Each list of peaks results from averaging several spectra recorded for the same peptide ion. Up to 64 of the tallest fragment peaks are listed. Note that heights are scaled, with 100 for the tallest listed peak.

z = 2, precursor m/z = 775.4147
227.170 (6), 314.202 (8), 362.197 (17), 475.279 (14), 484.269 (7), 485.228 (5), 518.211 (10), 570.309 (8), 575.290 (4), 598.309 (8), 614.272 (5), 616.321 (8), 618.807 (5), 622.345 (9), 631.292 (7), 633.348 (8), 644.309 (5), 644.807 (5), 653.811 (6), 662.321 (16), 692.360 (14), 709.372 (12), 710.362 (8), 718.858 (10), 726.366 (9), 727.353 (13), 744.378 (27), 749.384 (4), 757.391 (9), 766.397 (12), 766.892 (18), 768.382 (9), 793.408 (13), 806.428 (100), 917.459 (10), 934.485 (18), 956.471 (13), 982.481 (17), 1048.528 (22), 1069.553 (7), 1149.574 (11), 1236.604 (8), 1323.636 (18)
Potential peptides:
1. LLSSTNQPSFLSQK [very high]
Modifications: none; Formula: C68H112N18O23; Monoisotopic mass: 1548.8148 Da; Explained intensity: 73%; Bond coverage: 11 of 13; Residues the ladder does not order: S12-K14
Peaks accounted for: 806.428: y7, 744.378: b7, 1048.528: y9, 934.485: y8, 766.892: prec-NH3 2+, 1323.636: y12, 362.197: y3, 662.321: y12 2+, 475.279: y4, 727.353: b7-NH3, 766.397: prec-H2O 2+, 709.372: y6, 1149.574: y10, 917.459: y8-NH3, 718.858: y13 2+, 622.345: y5, 726.366: b7-H2O, 598.309: b6-H2O, 616.321: b6, 1236.604: y11, 314.202: b3, 484.269: b5-H2O, 227.170: b2, 653.811: y12-NH3 2+, 618.807: y11 2+, 575.290: y10 2+

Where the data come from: Species: Zea mays. Precursors were fragmented using CID.